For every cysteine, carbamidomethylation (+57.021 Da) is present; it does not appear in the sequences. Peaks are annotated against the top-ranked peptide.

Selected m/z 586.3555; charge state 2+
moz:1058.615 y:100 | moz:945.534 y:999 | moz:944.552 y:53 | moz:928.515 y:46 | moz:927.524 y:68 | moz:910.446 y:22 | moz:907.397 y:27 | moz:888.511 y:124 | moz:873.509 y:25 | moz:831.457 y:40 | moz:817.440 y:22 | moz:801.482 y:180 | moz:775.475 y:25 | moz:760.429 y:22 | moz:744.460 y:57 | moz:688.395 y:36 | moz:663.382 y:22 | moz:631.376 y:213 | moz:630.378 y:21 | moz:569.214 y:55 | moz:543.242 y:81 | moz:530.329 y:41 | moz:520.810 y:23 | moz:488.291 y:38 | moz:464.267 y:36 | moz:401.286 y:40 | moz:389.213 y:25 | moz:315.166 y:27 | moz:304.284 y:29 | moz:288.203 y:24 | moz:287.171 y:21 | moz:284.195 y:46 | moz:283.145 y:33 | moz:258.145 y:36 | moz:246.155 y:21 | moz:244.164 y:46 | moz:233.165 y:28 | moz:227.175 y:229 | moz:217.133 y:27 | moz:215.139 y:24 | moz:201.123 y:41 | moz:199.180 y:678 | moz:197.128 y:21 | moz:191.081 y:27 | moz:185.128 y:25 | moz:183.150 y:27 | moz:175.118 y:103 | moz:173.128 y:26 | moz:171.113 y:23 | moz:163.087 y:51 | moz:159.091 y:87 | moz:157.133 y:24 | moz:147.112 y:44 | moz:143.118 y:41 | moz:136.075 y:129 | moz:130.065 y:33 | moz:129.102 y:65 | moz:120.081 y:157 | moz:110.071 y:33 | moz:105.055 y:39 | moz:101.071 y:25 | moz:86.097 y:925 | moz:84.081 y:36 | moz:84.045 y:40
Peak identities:
m/z 175.12: y1 +R
m/z 288.20: y2 +L
m/z 401.29: y3 +L
m/z 530.33: y4 +E
m/z 631.38: y5 +T
m/z 744.46: y6 +L
m/z 801.48: y7 +G
m/z 888.51: y8 +S
m/z 945.53: y9 +G
m/z 1058.62: y10 +L
m/z 227.18: b2 +LL
m/z 284.20: b3 +G
m/z 927.52: y9-H2O
m/z 928.52: y9-NH3
m/z 464.27: y9-H2O++
m/z 520.81: y10-H2O++
m/z 199.18: a2
m/z 143.12: int LG-CO
m/z 171.11: int LG
m/z 197.13: int LT-H2O
m/z 215.14: int LT
m/z 258.15: int LGS
m/z 315.17: int LGSG
m/z 84.05: imm(E-H2O)
m/z 86.10: imm(L/I)
Best hit: LLGSGLTELLR
Confidence in the match: firm, 99%
Modifications: none
Calculated monoisotopic mass: 1170.6972 Da
Precursor error: -0.7 ppm
Explained intensity: 72%
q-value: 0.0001
From protein: AMP-binding enzyme domain-containing protein (TGGT1_310080, S7USA9)
Order not fixed by the main ion series: none

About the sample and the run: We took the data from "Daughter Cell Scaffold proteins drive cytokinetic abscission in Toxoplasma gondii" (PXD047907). The sample material stems from Toxoplasma gondii GT1. Conditions of this sample: material: tachyzoites. Digested with trypsin. For these measurements the instrument was Q Exactive.